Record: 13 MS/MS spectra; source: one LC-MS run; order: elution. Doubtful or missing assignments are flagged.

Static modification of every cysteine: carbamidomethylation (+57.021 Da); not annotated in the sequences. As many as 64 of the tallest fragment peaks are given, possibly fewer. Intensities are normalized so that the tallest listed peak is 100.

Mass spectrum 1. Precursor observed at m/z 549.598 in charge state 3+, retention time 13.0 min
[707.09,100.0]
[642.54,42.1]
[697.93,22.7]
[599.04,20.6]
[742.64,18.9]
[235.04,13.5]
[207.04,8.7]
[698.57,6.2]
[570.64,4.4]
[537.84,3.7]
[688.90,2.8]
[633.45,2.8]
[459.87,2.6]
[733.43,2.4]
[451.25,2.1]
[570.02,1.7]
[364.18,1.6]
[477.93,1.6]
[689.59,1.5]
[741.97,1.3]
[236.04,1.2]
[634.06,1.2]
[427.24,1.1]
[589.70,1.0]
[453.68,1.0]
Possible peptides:
1. YAESGGQTGDHGVIQK | high, 90%
Molecular formula: C69H107N21O26 | Calculated mass: 1645.7696 Da | Matched intensity: 89% | Precursor neutral mass: 1645.772 Da | Order not shown by the fragments: G6-K16
Labelled peaks: 207.04 a2; 235.04 b2; 451.25 b4; 570.64 y11^2; 599.04 y12^2; 633.45 y13-18^2; 642.54 y13^2; 697.93 y14-18^2; 707.09 y14^2; 733.43 y15-18^2; 742.64 y15^2

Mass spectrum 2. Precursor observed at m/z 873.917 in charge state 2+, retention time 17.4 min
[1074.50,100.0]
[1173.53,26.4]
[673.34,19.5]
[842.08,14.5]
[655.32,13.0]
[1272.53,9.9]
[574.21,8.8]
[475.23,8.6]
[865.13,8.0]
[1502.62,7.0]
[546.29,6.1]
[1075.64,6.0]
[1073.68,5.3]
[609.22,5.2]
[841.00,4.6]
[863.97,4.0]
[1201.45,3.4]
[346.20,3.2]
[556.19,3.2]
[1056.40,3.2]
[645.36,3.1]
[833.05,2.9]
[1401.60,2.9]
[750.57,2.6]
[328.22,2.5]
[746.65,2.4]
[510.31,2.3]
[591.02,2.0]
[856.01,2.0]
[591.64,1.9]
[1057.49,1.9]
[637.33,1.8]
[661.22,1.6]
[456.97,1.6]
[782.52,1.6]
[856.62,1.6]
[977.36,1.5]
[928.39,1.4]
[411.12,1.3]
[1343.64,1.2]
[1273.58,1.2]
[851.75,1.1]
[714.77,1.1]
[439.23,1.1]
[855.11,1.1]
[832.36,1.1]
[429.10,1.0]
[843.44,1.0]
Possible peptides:
1. PM[Oxidation]TEVVPNTTDAAQEK | very high, 99%
Molecular formula: C72H119N19O29S | Calculated mass: 1745.8142 Da | Matched intensity: 73% | Precursor neutral mass: 1745.819 Da | Order not shown by the fragments: P1-M2, E4-V5, P7-D11, A12-K16
Labelled peaks: 328.22 b3-18; 346.20 b3; 475.23 y4 or b4; 546.29 y5; 556.19 b5-18; 574.21 b5; 645.36 a6; 655.32 b6-18; 673.34 b6; 1056.40 y10-18; 1074.50 y10; 1075.64 y10 isotope; 1173.53 y11; 1201.45 b11; 1272.53 b12 or y12; 1401.60 y13; 1502.62 y14

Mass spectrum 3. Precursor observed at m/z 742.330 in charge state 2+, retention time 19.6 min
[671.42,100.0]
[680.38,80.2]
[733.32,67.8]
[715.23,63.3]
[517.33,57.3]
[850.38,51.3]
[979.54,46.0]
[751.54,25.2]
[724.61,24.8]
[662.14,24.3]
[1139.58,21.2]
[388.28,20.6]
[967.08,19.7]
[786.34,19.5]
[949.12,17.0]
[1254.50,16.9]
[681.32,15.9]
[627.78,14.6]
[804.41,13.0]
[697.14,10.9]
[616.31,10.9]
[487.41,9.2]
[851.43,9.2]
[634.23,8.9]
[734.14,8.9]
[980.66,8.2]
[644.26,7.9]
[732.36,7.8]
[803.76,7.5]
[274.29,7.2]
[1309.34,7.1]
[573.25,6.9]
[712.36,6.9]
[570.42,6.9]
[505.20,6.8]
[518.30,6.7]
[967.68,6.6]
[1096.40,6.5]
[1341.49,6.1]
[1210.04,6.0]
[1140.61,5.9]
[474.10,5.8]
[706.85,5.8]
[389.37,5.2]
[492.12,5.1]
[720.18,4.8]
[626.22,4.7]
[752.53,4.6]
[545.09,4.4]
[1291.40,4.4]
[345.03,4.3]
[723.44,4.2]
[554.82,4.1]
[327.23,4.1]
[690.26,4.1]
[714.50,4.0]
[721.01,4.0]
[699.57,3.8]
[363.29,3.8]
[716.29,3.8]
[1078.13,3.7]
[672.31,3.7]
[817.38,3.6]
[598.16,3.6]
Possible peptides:
1. AASN[Deamidated]CEVAYENVR | very high, 99%
Molecular formula: C60H94N18O24S | Calculated mass: 1482.6409 Da | Matched intensity: 66% | Precursor neutral mass: 1482.645 Da | Order not shown by the fragments: V12-R13
Labelled peaks: 274.29 y2; 327.23 b4-18; 388.28 y3; 389.37 y3 isotope; 505.20 b5; 517.33 y4; 518.30 y4 isotope; 570.42 y9^2; 616.31 b6-18; 627.78 y10^2; 634.23 b6; 671.42 y11^2; 680.38 y5; 681.32 y5 isotope; 706.85 y12^2; 715.23 b7-18; 751.54 y6; 752.53 y6 isotope; 786.34 b8-18; 804.41 b8; 850.38 y7; 851.43 y7 isotope; 979.54 y8; 980.66 y8 isotope; 1096.40 b10; 1139.58 y9; 1140.61 y9 isotope; 1254.50 y10

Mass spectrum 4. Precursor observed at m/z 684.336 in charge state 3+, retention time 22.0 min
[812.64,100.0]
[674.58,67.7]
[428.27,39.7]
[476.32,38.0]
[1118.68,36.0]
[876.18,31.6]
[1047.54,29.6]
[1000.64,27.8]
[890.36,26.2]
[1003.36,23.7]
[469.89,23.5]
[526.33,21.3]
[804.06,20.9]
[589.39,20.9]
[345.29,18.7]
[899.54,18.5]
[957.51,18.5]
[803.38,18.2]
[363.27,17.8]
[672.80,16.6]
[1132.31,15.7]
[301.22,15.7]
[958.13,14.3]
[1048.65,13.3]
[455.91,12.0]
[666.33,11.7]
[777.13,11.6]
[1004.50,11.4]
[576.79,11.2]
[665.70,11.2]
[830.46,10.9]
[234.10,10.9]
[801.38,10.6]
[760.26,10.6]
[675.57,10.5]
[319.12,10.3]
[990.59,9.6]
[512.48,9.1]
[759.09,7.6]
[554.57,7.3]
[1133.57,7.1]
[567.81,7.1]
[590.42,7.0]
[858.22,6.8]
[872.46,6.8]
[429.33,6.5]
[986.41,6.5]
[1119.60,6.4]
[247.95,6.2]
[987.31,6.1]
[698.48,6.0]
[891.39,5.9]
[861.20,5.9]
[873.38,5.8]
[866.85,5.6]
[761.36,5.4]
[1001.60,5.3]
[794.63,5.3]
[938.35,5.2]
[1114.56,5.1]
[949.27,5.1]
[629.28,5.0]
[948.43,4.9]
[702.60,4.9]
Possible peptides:
1. HYGNSGANHLTGGELDPIAK | high, 90%
Molecular formula: C88H135N27O30 | Calculated mass: 2049.9868 Da | Matched intensity: 39% | Precursor neutral mass: 2049.986 Da | Order not shown by the fragments: G3-A7, G12-E14, L15-D16, I18-K20
Labelled peaks: 301.22 b2; 428.27 y4; 429.33 y4 isotope; 455.91 y13^3; 469.89 b9^2; 526.33 b10^2 or y5-17; 567.81 b11-18^2; 576.79 b11^2; 698.48 b14^2; 801.38 b8; 803.38 b16-18^2; 812.64 b16^2; 861.20 b17^2; 876.18 y18^2; 899.54 y9; 938.35 b9; 957.51 y19^2; 1000.64 y10; 1001.60 y10 isotope

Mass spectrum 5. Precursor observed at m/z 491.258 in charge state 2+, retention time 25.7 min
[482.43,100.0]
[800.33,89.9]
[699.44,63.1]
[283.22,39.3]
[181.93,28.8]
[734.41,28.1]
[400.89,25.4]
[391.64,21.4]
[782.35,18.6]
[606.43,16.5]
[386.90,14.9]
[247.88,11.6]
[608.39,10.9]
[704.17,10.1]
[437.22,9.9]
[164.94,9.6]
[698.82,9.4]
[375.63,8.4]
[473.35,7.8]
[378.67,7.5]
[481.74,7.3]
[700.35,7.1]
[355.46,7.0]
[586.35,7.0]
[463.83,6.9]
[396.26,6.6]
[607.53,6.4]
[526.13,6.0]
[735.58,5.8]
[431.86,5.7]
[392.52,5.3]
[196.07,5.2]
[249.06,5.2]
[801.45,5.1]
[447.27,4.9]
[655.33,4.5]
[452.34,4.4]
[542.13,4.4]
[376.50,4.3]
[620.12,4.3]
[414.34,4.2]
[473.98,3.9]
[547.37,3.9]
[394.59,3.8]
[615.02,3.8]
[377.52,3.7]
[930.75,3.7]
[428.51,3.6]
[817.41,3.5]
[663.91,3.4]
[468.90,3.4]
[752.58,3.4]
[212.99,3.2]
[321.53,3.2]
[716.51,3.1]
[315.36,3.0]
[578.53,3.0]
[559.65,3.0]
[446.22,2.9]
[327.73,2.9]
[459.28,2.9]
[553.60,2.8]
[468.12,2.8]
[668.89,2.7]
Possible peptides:
1. SCKPLLTY | very high, 99%
Molecular formula: C44H72N10O13S | Calculated mass: 980.5001 Da | Matched intensity: 65% | Precursor neutral mass: 980.501 Da | Order not shown by the fragments: S1-C2
Labelled peaks: 181.93 y1; 247.88 b2; 283.22 y2; 396.26 y3; 400.89 b7^2; 473.35 b4; 482.43 p-18^2; 586.35 b5; 606.43 y5; 607.53 y5 isotope; 699.44 b6; 700.35 b6 isotope; 716.51 y6-18; 734.41 y6; 735.58 y6 isotope; 782.35 b7-18; 800.33 b7; 801.45 b7 isotope

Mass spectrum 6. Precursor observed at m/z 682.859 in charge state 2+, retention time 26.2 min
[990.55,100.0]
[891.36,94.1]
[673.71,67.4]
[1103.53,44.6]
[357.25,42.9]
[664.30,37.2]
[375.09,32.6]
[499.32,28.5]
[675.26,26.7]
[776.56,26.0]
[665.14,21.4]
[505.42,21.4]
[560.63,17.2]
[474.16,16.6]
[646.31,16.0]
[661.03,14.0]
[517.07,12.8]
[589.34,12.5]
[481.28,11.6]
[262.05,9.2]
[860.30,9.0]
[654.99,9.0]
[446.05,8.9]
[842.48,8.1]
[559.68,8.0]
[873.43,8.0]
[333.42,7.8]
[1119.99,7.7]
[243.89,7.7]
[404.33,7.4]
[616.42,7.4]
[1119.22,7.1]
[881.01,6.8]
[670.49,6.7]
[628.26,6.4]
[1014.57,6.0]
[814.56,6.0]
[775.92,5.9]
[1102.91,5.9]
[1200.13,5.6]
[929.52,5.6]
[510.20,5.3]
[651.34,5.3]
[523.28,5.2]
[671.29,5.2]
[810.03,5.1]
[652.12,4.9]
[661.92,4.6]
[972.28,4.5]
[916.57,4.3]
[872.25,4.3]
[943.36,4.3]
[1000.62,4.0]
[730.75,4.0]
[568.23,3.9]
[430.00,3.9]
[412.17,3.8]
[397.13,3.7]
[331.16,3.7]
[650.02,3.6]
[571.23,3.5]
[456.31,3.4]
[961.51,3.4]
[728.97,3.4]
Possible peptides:
1. CTIVDTGITASVK | very high, 99%
Molecular formula: C57H101N15O21S | Calculated mass: 1363.7017 Da | Matched intensity: 56% | Precursor neutral mass: 1363.703 Da | Order not shown by the fragments: C1-T2, G7-I8, A10-K13
Labelled peaks: 262.05 b2; 375.09 b3; 446.05 y9^2 or a4; 474.16 b4; 505.42 y5; 571.23 b5-18; 589.34 b5; 673.71 p-18^2; 675.26 y7; 776.56 y8; 842.48 b8-18; 860.30 b8; 873.43 y9-18; 891.36 y9; 943.36 b9-18; 961.51 b9; 990.55 y10; 1014.57 b10-18; 1103.53 y11

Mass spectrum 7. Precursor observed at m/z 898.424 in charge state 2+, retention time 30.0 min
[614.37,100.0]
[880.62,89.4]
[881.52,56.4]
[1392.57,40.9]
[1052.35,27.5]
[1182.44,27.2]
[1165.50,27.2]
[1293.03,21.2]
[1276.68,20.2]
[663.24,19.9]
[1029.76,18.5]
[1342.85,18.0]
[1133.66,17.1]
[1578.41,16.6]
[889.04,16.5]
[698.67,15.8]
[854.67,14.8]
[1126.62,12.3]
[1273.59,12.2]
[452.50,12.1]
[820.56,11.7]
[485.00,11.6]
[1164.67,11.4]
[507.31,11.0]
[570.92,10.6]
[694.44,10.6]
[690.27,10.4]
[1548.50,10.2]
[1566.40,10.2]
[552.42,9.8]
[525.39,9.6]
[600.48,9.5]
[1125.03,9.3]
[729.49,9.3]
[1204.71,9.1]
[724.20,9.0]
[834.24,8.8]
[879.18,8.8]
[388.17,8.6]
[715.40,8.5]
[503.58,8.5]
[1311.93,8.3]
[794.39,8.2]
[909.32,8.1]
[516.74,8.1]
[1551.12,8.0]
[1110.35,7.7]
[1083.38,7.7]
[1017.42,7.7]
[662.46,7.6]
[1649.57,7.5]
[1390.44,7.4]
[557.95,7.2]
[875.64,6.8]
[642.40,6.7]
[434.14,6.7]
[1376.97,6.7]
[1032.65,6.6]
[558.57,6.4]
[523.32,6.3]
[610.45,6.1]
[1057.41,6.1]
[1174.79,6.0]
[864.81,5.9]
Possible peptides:
1. CSGVVCNEYLPEGIAK | very high, 99%
Molecular formula: C76H122N20O26S2 | Calculated mass: 1794.8281 Da | Matched intensity: 32% | Precursor neutral mass: 1794.833 Da | Order not shown by the fragments: C1-S2, G3-V4, V5-C6, N7-L10, P11-E12, G13-A15
Labelled peaks: 388.17 y4; 485.00 b5-18; 614.37 y6; 663.24 b6; 1052.35 b9-17; 1133.66 y10; 1165.50 b10-17; 1182.44 b10; 1390.44 b12-18; 1392.57 y12; 1548.50 y14; 1649.57 b15

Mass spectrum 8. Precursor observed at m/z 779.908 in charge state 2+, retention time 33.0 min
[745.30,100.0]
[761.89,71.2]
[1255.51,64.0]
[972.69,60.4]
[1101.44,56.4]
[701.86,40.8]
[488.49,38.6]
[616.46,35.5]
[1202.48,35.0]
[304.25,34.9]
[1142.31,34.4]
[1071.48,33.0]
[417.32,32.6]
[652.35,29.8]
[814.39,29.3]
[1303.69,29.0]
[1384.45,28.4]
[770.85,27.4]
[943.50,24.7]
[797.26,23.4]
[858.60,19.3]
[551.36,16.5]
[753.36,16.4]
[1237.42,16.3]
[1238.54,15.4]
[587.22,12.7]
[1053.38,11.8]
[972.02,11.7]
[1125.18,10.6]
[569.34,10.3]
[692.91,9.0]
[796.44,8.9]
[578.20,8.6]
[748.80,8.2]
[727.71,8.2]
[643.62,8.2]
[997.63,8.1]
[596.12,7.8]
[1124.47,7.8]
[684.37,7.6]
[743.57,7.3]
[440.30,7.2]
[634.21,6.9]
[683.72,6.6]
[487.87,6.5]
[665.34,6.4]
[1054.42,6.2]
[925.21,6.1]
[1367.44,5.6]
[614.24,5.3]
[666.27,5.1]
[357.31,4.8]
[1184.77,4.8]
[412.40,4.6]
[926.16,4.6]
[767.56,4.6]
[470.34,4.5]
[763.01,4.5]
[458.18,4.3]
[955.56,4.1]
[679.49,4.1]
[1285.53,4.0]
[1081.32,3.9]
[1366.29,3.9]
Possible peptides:
1. GVVTTENIEQAIER | very high, 99%
Molecular formula: C65H111N19O25 | Calculated mass: 1557.7999 Da | Matched intensity: 73% | Precursor neutral mass: 1557.801 Da | Order not shown by the fragments: G1-V2, E13-R14
Labelled peaks: 304.25 y2; 357.31 b4; 417.32 y3; 440.30 b5-18; 458.18 b5; 470.34 y4-18; 488.49 y4; 551.36 y9^2; 569.34 b6-18; 587.22 b6; 616.46 y5; 652.35 y11^2; 684.37 b7-17; 701.86 y12^2; 745.30 y6; 770.85 p-18^2; 796.44 b8-18; 797.26 b8-17; 814.39 b8; 858.60 y7; 943.50 b9; 955.56 y8-17; 972.69 y8; 1053.38 b10-18; 1071.48 b10; 1101.44 y9; 1124.47 b11-18; 1142.31 b11; 1184.77 y10-18; 1202.48 y10; 1255.51 b12; 1285.53 y11-18; 1303.69 y11

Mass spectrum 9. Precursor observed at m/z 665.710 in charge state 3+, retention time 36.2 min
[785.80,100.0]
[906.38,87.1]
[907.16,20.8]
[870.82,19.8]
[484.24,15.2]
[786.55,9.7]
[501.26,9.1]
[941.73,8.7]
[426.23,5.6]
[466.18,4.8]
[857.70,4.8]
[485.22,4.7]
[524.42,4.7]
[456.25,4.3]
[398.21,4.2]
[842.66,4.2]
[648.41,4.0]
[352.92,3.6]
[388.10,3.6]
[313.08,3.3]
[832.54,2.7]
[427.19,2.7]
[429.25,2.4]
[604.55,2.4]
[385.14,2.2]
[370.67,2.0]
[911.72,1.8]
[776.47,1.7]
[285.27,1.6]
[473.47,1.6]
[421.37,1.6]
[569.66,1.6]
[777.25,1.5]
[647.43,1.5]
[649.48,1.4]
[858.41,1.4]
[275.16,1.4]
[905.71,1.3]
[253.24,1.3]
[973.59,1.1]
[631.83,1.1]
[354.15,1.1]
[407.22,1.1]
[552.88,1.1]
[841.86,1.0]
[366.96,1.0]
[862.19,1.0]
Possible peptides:
1. LAAGIPTSALKDPEETLLR | high, 90%
Molecular formula: C88H151N23O29 | Calculated mass: 1994.1048 Da | Matched intensity: 68% | Precursor neutral mass: 1994.108 Da | Order not shown by the fragments: P6-R19
Labelled peaks: 313.08 b4; 398.21 a5; 426.23 b5; 484.24 y4-18; 604.55 y17^3; 785.80 y14^2; 870.82 y16^2; 906.38 y17^2; 941.73 y18^2

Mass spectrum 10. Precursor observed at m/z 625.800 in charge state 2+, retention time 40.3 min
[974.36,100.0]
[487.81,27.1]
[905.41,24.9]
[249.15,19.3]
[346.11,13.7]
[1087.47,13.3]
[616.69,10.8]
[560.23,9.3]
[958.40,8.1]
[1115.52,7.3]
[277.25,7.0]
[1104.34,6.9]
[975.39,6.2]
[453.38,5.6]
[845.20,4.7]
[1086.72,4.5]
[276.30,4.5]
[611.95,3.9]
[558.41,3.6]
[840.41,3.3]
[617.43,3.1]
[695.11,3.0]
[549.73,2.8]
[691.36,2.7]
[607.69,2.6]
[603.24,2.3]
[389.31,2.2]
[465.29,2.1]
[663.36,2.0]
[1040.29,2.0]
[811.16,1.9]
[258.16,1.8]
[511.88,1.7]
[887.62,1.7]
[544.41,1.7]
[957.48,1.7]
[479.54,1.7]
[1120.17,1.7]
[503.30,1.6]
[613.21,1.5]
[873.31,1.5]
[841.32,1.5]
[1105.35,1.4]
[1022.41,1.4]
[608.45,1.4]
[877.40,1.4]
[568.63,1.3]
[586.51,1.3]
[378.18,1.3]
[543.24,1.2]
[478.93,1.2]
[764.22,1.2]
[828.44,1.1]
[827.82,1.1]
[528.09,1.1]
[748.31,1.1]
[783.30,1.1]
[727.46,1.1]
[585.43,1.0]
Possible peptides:
1. M[Oxidation]KLHSEMTEK at M+1 | moderate, 65%
Precursor neutral mass: 1249.585 Da (M+1 peak)
Labelled peaks: 389.31 b3; 487.81 y8^2 or b8^2; 974.36 y8; 975.39 y8 isotope

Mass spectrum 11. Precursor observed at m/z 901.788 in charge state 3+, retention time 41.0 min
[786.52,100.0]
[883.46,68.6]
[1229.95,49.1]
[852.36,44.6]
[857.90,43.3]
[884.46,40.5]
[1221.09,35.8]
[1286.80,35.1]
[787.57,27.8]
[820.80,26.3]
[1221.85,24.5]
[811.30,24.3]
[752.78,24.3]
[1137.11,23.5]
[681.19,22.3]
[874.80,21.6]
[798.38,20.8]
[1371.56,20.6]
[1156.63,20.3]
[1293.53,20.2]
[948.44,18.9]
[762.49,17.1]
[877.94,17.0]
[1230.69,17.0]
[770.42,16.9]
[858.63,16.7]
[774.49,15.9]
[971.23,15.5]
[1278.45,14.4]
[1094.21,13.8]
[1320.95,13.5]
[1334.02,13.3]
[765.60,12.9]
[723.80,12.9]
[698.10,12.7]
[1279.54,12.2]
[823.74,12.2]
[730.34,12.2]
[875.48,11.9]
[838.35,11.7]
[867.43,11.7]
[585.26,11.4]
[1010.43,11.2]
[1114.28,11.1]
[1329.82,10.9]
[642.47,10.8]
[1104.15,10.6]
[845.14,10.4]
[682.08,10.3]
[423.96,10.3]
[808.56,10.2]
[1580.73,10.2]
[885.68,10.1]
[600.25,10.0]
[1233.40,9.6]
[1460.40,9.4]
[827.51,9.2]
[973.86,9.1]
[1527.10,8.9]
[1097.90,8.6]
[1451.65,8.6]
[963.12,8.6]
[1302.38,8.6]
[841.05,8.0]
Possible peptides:
1. SAYSSGKPAVGVGNGNTPALIDESADIL | high, 90%
Molecular formula: C116H187N31O43 | Calculated mass: 2702.3399 Da | Matched intensity: 25% | Precursor neutral mass: 2702.342 Da | Order not shown by the fragments: S1-K7, P8-V10, G11-G15, P18-A19, D22-S24, A25-D26
Labelled peaks: 681.19 b7; 682.08 b7 isotope; 723.80 b16^2; 762.49 y7; 774.49 b17^2; 858.63 b19^2; 875.48 y8; 948.44 b10; 1137.11 b24^2; 1156.63 y11; 1221.09 b26-18^2; 1229.95 b26^2; 1286.80 b27^2; 1371.56 y13

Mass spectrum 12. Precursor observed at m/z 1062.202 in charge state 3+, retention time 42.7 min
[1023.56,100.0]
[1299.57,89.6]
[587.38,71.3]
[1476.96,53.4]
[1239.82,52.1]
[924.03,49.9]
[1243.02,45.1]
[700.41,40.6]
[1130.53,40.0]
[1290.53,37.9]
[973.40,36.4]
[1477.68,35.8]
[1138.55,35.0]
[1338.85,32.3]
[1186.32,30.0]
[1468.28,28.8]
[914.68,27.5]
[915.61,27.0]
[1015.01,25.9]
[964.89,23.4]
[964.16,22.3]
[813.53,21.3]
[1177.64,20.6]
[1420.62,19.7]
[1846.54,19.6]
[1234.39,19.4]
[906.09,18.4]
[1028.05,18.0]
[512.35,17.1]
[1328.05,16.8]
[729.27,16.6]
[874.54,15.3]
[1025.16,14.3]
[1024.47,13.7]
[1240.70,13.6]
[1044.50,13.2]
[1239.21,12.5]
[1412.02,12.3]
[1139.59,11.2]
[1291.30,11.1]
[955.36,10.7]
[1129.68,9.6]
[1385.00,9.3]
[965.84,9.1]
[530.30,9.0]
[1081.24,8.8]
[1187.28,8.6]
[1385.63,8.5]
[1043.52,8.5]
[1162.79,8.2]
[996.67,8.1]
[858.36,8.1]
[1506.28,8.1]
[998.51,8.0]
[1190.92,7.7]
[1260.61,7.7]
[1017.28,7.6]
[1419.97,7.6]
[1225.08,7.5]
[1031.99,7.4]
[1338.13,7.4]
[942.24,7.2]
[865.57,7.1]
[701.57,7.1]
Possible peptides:
1. VTFTTDGHGTLN[Deamidated]GNTDDVVTDPILIGNAIGR | moderate, 70%
2. VTFTTDGHGTLNGN[Deamidated]TDDVVTDPILIGNAIGR | very low, 20%
These differ only in where the modification sits.
Precursor neutral mass: 3183.584 Da
Labelled peaks, assuming the first: 512.35 y5-18 or y10^2; 530.30 y5; 587.38 y6; 700.41 y7; 701.57 y7 isotope; 813.53 y8; 865.57 b17-18^2; 874.54 b17^2; 924.03 b18^2; 942.24 y18^2; 964.89 b19-17^2 or b19-18^2; 973.40 b19^2; 1015.01 b20-18^2; 1017.28 b10; 1023.56 y10; 1024.47 y10 isotope; 1028.05 y20^2; 1130.53 b11; 1138.55 y11; 1139.59 y11 isotope; 1177.64 b23-18^2; 1186.32 b23^2; 1239.82 y12; 1240.70 y12 isotope; 1243.02 b24^2; 1260.61 y25^2; 1290.53 b25-18^2; 1299.57 b25^2; 1328.05 b26^2; 1338.85 y13; 1385.00 b27^2; 1419.97 y14-18; 1420.62 b28^2; 1468.28 b29-18^2; 1476.96 b29^2

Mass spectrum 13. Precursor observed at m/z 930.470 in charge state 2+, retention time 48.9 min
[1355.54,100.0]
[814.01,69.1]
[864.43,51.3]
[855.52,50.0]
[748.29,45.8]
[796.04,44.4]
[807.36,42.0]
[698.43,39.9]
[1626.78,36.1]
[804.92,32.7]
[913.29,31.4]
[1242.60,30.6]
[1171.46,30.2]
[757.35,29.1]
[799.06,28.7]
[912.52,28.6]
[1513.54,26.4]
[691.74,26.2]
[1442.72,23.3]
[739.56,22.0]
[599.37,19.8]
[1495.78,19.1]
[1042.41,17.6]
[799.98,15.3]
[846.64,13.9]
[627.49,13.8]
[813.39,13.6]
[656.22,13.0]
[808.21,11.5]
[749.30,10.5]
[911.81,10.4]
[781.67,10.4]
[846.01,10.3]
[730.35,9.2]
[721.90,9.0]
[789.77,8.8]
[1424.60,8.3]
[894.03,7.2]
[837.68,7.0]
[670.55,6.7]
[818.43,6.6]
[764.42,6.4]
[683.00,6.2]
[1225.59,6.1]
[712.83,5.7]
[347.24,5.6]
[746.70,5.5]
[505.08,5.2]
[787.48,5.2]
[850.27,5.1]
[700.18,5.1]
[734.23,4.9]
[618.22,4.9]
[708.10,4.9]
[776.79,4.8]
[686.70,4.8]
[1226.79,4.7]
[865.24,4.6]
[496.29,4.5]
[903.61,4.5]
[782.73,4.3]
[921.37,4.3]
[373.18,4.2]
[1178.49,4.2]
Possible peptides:
1. VHNFSTQVEEALSAITN | high, 90%
Molecular formula: C80H126N22O29 | Calculated mass: 1858.9061 Da | Matched intensity: 45% | Precursor neutral mass: 1858.925 Da | Order not shown by the fragments: V1-V8
Labelled peaks: 347.24 y3; 505.08 y5; 618.22 y6; 721.90 b13^2; 757.35 b14^2; 814.01 b15^2 or b7; 818.43 y8; 864.43 b16^2; 913.29 b8; 921.37 p-18^2; 1042.41 b9; 1171.46 b10; 1225.59 b11-17; 1226.79 b11-17 isotope; 1242.60 b11; 1355.54 b12; 1424.60 b13-18; 1442.72 b13; 1495.78 b14-18; 1513.54 b14; 1626.78 b15

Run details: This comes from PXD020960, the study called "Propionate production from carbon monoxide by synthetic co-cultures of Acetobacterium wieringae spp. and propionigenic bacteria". Organisms in this study: Acetobacterium wieringae and Anaerotignum neopropionicum DSM 3847. Experimental condition: strain: Acetobacterium wieringae strain JM + Anaerotignum neopropionicum DSM 3847; material: cell pellet; treatment: carbon monoxide with 20 mM acetate; medium: basal medium with 1 mM formate, 0.1 g/L yeast extract, 20 mM acetate, CO/N2/CO2 (50:30:20) headspace; time: day 15; extract: SDS lysate, in-gel trypsin digest; fraction: gel slice 1. enzyme=trypsin. Acquisition: CID on LTQ Orbitrap. Fragment tolerance: 0.5 m/z.